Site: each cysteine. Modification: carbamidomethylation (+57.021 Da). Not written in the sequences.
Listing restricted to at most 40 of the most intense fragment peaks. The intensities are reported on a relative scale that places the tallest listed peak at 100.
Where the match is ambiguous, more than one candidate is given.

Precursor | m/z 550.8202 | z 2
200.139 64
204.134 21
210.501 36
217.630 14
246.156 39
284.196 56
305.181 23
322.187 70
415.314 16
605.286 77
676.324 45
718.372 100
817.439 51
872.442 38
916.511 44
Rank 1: AIVVIGNETGK
Confidence: 0.99
Mods: none
Share of listed intensity explained: 54%
Protein match: Small ribosomal subunit protein uS5 (rpsE, B1XJJ1)
Neutral mass: 1099.626 Da
Fragment annotation: 718.372 [y7], 605.286 [y6], 284.196 [b3], 817.439 [y8], 916.511 [y9], 305.181 [y3], 204.134 [y2]

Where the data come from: Species in the dataset: Synechococcus sp. and Picosynechococcus sp. PCC 7002. Recorded for this sample: strain: PCC 7002; material: cells; medium: A+ medium, 37 °C, continuous light; treatment: biotin-phenol 2.5 mM 30 min then H2O2 10 mM 1 min (APEX2 labelling); extract: streptavidin enrichment of biotinylated proteins, on-bead trypsin digest. The digestion used trypsin. Instrument for these spectra: Q Exactive HF-X. Fragment peaks have been charge-reduced to 1+ wherever their charge could be determined.